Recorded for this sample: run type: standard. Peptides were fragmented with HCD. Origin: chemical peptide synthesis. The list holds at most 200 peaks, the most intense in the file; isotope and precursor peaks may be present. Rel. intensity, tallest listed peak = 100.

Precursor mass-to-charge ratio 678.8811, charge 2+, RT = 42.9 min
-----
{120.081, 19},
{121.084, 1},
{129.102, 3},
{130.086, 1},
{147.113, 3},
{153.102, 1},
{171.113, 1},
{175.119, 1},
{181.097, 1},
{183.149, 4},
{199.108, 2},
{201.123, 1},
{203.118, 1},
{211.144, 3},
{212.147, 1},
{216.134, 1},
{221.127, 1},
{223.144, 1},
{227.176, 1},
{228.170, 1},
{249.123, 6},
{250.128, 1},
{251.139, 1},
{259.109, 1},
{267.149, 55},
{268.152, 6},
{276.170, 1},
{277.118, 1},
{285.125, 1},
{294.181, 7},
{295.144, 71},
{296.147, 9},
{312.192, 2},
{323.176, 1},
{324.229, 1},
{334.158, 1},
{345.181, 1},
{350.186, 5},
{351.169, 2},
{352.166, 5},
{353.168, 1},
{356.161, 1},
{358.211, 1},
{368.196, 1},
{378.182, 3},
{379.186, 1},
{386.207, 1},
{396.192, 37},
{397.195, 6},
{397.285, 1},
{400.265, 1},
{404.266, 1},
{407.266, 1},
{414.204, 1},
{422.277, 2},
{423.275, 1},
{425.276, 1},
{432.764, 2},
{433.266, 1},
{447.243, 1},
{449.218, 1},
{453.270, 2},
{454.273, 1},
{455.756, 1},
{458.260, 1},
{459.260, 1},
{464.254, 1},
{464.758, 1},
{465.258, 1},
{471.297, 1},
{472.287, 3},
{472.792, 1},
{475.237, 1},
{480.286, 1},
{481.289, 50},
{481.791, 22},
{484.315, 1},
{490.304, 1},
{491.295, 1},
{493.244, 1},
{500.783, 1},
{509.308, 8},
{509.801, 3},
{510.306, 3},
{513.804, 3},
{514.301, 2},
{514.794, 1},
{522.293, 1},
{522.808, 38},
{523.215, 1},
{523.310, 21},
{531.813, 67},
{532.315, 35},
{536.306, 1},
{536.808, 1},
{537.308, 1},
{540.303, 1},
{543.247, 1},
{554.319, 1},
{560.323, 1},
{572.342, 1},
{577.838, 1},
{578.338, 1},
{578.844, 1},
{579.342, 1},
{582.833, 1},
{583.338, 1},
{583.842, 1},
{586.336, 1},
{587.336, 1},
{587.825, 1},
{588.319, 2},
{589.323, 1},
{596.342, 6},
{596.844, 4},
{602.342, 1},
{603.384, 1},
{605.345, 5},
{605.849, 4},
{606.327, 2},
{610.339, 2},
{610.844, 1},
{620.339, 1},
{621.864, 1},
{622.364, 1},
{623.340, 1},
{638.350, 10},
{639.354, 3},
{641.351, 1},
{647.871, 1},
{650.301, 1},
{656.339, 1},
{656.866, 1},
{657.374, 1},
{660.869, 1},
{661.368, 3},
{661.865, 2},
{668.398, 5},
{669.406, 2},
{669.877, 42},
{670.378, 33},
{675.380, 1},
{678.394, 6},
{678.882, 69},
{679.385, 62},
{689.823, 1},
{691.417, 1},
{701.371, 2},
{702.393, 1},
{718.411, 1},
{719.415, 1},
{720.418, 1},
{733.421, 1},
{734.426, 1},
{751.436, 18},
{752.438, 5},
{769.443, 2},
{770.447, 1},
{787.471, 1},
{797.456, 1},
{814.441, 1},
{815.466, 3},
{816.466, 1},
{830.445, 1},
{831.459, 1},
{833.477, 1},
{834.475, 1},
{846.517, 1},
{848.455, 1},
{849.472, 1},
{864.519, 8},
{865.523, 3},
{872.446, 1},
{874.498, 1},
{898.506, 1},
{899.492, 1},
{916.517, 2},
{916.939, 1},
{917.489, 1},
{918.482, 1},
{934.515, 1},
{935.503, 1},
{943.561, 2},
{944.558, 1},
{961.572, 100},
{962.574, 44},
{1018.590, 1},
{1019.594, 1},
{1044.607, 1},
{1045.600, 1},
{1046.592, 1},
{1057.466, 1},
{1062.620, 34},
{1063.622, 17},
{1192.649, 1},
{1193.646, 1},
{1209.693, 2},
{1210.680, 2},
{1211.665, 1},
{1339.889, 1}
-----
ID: FFTPILESKFK
Assignment confidence: 0.99
Mods: none | Formula: C68H101N13O16 | Monoisotopic mass: 1355.7489 Da | Explained intensity: 91% | Bonds covered: 10 of 10 | Neutral mass: 1355.748 Da
Fragment ions: [(120.081, "immonium F"), (121.084, "immonium F isotope"), (129.102, "y1-H2O+"), (130.086, "y1-NH3+"), (147.113, "y1+"), (171.113, "int(TP-CO)"), (181.097, "int(TP-H2O)"), (183.149, "int(PI-CO)"), (199.108, "int(TP)"), (211.144, "int(PI)"), (212.147, "int(PI) isotope"), (216.134, "int(SK)"), (221.127, "int(FT-CO)"), (227.176, "int(IL)"), (249.123, "int(FT)"), (250.128, "int(FT) isotope"), (267.149, "a2+"), (268.152, "a2+ isotope"), (276.170, "y2-H2O+"), (294.181, "y2+"), (295.144, "b2+"), (296.147, "b2+ isotope"), (312.192, "int(TPI)"), (324.229, "int(PIL)"), (368.196, "a3+"), (378.182, "b3-H2O+"), (379.186, "b3-H2O+ isotope"), (396.192, "b3+"), (397.195, "b3+ isotope"), (404.266, "y3-H2O+"), (422.277, "y3+"), (425.276, "int(TPIL)"), (432.764, "y7++"), (433.266, "y7++ isotope"), (453.270, "int(PILE)"), (454.273, "int(PILE) isotope"), (458.260, "int(LESK)"), (459.260, "int(FTPI)"), (472.287, "y8-H2O++"), (472.792, "y8-H2O++ isotope"), (475.237, "b4-H2O+"), (481.289, "y8++"), (481.791, "y8++ isotope"), (491.295, "y4-H2O+"), (493.244, "b4+"), (509.308, "y4+"), (522.808, "y9-H2O++"), (523.310, "y9-H2O++ isotope"), (531.813, "y9++"), (532.315, "y9++ isotope"), (540.303, "int(PILES)"), (588.319, "b5-H2O+"), (589.323, "b5-H2O+ isotope"), (596.342, "y10-H2O++"), (596.844, "y10-H2O++ isotope"), (605.345, "y10++"), (605.849, "y10++ isotope"), (606.327, "b5+"), (620.339, "y5-H2O+"), (638.350, "y5+"), (639.354, "y5+ isotope"), (668.398, "int(PILESK)"), (669.406, "int(PILESK) isotope"), (669.877, "parent-H2O++"), (670.378, "parent-H2O++ isotope"), (678.882, "parent++"), (679.385, "parent++ isotope"), (691.417, "a6+"), (719.415, "b6+"), (720.418, "b6+ isotope"), (733.421, "y6-H2O+"), (734.426, "y6-H2O+ isotope"), (751.436, "y6+"), (752.438, "y6+ isotope"), (830.445, "b7-H2O+"), (848.455, "b7+"), (864.519, "y7+"), (865.523, "y7+ isotope"), (943.561, "y8-H2O+"), (944.558, "y8-H2O+ isotope"), (961.572, "y8+"), (962.574, "y8+ isotope"), (1044.607, "y9-H2O+"), (1045.600, "y9-NH3+"), (1062.620, "y9+"), (1063.622, "y9+ isotope"), (1192.649, "b10-H2O+"), (1193.646, "b10-H2O+ isotope"), (1209.693, "y10+")]